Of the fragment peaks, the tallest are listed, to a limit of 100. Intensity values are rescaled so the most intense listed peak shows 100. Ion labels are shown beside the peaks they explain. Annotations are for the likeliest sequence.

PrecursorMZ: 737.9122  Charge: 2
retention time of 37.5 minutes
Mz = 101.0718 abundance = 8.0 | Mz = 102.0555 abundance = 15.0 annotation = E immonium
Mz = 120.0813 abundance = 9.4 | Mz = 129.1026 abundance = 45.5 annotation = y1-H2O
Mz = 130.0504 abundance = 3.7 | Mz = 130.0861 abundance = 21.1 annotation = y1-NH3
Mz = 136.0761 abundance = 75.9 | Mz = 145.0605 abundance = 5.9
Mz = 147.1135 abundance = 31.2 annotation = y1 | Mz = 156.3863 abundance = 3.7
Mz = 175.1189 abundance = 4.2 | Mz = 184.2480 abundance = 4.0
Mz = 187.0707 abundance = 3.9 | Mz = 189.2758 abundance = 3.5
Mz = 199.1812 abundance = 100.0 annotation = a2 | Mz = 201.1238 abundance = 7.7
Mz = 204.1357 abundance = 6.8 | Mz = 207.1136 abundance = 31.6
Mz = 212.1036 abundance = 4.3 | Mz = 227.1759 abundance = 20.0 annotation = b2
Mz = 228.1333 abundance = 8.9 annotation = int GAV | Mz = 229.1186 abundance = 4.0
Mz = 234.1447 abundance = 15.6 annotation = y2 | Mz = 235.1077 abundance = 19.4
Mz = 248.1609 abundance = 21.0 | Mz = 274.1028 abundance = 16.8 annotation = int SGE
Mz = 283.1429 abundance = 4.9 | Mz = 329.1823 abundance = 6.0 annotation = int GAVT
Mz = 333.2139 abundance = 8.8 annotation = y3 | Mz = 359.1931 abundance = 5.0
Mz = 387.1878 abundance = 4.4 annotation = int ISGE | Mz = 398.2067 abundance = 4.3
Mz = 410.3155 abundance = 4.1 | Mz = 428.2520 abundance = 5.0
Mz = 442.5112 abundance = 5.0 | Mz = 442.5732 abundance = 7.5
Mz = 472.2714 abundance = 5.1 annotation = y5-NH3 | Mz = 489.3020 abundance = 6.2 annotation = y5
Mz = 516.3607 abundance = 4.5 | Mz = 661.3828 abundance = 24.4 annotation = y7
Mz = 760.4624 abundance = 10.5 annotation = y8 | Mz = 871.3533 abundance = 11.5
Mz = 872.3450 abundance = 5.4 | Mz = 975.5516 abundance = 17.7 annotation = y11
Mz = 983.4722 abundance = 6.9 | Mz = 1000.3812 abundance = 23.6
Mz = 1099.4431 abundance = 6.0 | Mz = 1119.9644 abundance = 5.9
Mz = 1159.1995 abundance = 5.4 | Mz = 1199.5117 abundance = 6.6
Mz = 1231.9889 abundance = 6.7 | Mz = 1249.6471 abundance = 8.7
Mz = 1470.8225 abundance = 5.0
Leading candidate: IISGESGAVTAGVVSK - almost certain
Mods: none
Theoretical neutral mass: 1473.8039 Da
Intensity explained: 51%
Cleavages seen: 8 of 15
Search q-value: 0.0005
Residues the ladder does not order: S3-E5, S6-A8, T10-A11, G12-V13

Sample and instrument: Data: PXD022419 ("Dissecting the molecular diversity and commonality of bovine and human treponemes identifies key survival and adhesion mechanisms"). Conditions of this sample: material: cell pellet. Digestion of the proteins employed trypsin. The peptides were measured on Q Exactive.